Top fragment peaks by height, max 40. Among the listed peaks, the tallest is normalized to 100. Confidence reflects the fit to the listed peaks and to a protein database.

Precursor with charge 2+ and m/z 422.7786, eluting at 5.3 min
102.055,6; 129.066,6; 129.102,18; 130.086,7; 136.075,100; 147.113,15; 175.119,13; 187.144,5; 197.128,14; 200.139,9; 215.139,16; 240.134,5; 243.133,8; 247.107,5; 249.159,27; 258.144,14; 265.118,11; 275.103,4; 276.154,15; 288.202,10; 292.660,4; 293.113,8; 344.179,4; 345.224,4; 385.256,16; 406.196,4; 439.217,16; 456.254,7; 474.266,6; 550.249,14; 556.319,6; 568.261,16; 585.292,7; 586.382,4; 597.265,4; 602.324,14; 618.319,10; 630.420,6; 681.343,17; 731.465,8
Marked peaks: y1-H2O = 129.102 | b2 = 215.139 | y1 = 147.113 | b2-H2O = 197.128 | y1-NH3 = 130.086 | y5 = 630.420 | Imm-E = 102.055 | a2 = 187.144
Assignment: TILELKK
Posterior probability: 0.30
Not ruled out: TIELLKK (confidence 0.25); something unlisted (confidence 0.45)
Precursor neutral mass: 843.543 Da

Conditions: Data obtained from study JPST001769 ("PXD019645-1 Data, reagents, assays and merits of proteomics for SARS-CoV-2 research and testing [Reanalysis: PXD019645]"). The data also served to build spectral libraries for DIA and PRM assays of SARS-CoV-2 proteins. Protease for the digest: trypsin. Instrument for these spectra: Orbitrap Fusion Lumos.